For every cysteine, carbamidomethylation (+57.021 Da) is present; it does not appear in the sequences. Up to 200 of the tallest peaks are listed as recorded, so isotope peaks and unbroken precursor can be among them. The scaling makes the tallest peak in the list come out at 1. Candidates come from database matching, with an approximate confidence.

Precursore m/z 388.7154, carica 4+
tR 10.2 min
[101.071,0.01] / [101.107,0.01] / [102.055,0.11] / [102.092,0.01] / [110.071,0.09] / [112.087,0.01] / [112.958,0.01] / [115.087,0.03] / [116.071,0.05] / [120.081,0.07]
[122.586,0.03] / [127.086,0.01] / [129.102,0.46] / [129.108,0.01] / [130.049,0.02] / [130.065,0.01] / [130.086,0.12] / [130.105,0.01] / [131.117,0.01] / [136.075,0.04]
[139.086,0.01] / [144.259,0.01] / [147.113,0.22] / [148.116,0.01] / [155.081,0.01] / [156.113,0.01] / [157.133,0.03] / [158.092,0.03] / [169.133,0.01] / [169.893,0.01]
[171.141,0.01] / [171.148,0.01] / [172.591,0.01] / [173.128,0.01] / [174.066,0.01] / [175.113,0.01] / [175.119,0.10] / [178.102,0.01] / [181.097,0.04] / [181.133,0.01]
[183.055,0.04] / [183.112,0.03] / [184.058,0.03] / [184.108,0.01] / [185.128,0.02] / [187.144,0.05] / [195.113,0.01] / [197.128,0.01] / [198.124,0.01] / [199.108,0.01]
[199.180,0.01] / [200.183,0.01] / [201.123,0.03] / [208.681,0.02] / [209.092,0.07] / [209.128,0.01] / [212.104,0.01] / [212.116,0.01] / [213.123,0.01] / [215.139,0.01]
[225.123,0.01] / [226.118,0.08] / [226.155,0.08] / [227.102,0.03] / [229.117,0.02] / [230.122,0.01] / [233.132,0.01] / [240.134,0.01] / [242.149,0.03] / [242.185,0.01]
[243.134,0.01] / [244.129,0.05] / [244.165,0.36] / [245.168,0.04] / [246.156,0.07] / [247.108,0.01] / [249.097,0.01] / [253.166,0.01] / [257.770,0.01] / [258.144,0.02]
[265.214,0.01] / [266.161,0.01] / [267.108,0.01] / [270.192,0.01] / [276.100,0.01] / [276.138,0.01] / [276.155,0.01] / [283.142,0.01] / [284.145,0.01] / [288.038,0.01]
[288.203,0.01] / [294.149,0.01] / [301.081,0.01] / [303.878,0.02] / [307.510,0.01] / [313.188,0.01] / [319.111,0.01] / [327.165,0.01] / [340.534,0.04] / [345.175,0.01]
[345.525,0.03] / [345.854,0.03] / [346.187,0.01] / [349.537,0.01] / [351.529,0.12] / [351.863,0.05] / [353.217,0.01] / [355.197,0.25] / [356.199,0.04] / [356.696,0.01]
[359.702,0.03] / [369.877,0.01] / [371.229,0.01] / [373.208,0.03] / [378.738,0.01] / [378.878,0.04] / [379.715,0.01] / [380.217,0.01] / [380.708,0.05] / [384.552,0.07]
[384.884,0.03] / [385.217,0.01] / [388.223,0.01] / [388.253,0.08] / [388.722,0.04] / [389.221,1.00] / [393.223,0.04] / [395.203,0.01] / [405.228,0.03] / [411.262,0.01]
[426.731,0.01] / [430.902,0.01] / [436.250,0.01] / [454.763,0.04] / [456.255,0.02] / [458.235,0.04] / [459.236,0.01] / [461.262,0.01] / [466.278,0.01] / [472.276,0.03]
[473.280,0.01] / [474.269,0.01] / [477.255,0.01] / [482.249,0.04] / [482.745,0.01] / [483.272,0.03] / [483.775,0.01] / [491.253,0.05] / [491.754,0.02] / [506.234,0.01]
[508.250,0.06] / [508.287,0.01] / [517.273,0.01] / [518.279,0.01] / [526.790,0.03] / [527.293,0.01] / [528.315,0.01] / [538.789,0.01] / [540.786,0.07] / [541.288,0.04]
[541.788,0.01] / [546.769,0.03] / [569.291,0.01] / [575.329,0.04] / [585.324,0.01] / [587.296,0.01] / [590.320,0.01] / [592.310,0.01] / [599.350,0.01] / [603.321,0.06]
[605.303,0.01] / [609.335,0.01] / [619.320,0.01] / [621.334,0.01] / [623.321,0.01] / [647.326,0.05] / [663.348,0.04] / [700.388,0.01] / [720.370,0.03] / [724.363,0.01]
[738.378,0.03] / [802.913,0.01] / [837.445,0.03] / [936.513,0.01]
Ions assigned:
mz,ion
147.113,y1
244.165,y2
122.586,y2^2
373.208,y3
472.276,y4
700.388,y6
483.272,y8^2
244.129,b2
345.175,b3
724.363,b6
426.731,b7^2
491.253,b8^2
540.786,b9^2
590.320,b10^2
129.102,y1-H2O
130.086,y1-NH3
226.155,y2-H2O
355.197,y3-H2O
178.102,y3-H2O^2
474.269,y8-H2O^2
538.789,y9-H2O^2
226.118,b2-H2O
227.102,b2-NH3
327.165,b3-H2O
569.291,b5-H2O
482.249,b8-H2O^2
395.203,int EHK
508.287,int LEHK
101.107,K immonium
102.055,E immonium
110.071,H immonium
148.116,y1 iso1
245.168,y2 iso1
356.199,y3-H2O iso1
473.280,y4 iso1
483.775,y8^2 iso1
491.754,b8^2 iso1
541.288,b9^2 iso1
541.788,b9^2 iso2
Leading candidate: DKTLEHKEVVEPK (confidence 99%)
Elemental formula: C68H114N18O23; Theoretical neutral mass: 1550.8304 Da; Error: +1.3 ppm; Backbone bonds with an ion: 10 of 12; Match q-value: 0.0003; Source protein: Microtubule-associated protein 1A (MAP1A, P78559); Location: 1371-1383; Measured neutral mass: 1550.832 Da; Residues the ladder does not order: D1-K2, L4-E5

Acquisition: Derived from Homo sapiens. Protease: trypsin. Run on Q Exactive, fragmented with HCD.